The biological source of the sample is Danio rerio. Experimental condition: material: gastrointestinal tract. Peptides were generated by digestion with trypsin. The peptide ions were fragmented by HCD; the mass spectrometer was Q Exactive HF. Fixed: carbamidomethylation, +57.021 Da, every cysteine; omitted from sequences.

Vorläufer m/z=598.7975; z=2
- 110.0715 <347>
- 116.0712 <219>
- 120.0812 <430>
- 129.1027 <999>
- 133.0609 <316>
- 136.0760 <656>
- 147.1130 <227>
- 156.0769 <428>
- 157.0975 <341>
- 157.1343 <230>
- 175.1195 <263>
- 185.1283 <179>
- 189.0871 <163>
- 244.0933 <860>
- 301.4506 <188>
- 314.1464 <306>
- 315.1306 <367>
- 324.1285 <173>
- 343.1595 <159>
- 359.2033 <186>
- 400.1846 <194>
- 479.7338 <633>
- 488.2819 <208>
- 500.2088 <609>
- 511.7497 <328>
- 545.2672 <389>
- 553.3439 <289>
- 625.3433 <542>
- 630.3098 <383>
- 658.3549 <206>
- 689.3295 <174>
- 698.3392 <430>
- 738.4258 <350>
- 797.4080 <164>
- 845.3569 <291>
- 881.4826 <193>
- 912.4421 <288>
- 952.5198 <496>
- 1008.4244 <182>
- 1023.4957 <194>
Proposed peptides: {"GVQDVVVGEGTH": "99%"}
Formula: C50H81N15O19
Monoisotopic mass: 1195.5833 Da
Matched intensity: 40%
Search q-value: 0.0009
From protein: Prohibitin 1 isoform X1 (phb, A0AC58IDC6)
Location: 43-54
Protein's organism: Danio rerio
Precursor neutral mass: 1195.580 Da
Residues whose order the peaks leave open: G1-V2, G8-E9, G10-T11
Annotated peaks: 129.1027 (a2) | 244.0933 (internal-GEG) | 500.2088 (y5) | 698.3392 (y7) | 156.0769 (y1) | 110.0715 (immonium H) | 157.0975 (b2) | 511.7497 (y10-H2O²⁺) | 314.1464 (y3) | 912.4421 (y9) | 400.1846 (b4) | 797.4080 (y8) | 343.1595 (internal-VQD)